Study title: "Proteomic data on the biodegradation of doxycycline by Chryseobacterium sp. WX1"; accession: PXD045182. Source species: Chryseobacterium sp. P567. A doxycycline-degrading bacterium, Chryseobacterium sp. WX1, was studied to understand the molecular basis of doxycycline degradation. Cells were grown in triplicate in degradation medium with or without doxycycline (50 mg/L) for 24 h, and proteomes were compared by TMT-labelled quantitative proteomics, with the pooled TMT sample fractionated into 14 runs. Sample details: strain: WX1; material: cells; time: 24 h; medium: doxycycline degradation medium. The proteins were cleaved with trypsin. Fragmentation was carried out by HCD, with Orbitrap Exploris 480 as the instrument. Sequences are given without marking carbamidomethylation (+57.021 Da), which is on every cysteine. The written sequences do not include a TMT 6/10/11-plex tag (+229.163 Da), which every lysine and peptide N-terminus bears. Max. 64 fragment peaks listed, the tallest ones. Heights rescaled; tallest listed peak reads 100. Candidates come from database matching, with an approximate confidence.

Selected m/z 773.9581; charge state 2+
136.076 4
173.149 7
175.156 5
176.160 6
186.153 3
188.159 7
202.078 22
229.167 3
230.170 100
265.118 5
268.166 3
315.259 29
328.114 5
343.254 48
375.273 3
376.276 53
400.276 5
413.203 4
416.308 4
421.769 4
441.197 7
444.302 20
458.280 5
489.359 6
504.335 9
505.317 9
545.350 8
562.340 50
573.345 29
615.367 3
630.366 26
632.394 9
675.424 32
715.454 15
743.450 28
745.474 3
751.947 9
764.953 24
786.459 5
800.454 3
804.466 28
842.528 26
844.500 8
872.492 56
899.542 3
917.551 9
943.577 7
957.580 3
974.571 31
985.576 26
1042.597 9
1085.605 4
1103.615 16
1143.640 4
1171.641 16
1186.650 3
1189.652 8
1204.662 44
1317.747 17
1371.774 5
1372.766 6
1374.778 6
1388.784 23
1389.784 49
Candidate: LTEGIEIGEK
Assignment confidence: confident, 99%
Modified residues: only the fixed ones
Formula: C63[13C]8H121N13[15N]2O22
Theoretical neutral mass: 1545.9020 Da
Error: -0.2 ppm
Share of listed intensity explained: 72%
Backbone bonds with an ion: 9 of 9
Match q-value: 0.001
Neutral mass: 1545.902 Da
Marked peaks:
ion	m/z
cleaved tag	230.17
a_1	315.26
b_1	343.25
y_1	376.28
a_2	416.31
b_2	444.30
y_2	505.32
a_3	545.35
y_3	562.34
b_3	573.35
b_4	630.37
y_4	675.42
a_5	715.45
b_5	743.45
p-H2O^2	764.95
y_5-H2O	786.46
y_5	804.47
a_6	844.50
b_6	872.49
y_6-H2O	899.54
y_6	917.55
a_7	957.58
y_7	974.57
b_7	985.58
b_8	1042.60
y_8-H2O	1085.61
y_8	1103.62
a_9	1143.64
b_9	1171.64
y_9-H2O	1186.65
y_9	1204.66